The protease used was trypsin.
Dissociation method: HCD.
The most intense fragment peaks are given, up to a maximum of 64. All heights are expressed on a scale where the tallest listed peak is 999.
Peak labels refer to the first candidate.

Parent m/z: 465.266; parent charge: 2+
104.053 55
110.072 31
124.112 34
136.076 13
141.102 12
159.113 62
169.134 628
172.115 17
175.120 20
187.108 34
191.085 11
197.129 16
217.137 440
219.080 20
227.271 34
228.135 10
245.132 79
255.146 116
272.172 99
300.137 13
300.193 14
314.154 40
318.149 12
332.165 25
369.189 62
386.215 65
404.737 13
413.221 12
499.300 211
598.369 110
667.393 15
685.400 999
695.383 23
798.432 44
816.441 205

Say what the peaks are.
175.120 [y1], 272.172 [y2], 386.215 [y3], 499.300 [y4], 598.369 [y5], 685.400 [y6], 816.441 [y7], 245.132 [b2], 332.165 [b3], 255.146 [y2-NH3], 369.189 [y3-NH3], 667.393 [y6-H2O], 798.432 [y7-H2O], 314.154 [b3-H2O], 413.221 [b4-H2O], 217.137 [a2], 159.113 [int(SV-CO)], 187.108 [int(SV)], 191.085 [int(MS-CO)], 219.080 [int(MS)], 228.135 [int(LN)], 300.137 [int(MSV-H2O)], 300.193 [int(SVL)], 318.149 [int(MSV)], 104.053 [M immonium]

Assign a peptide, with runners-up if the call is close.
LMSVLNPR
Est. probability: 0.99
Competing matches: n/a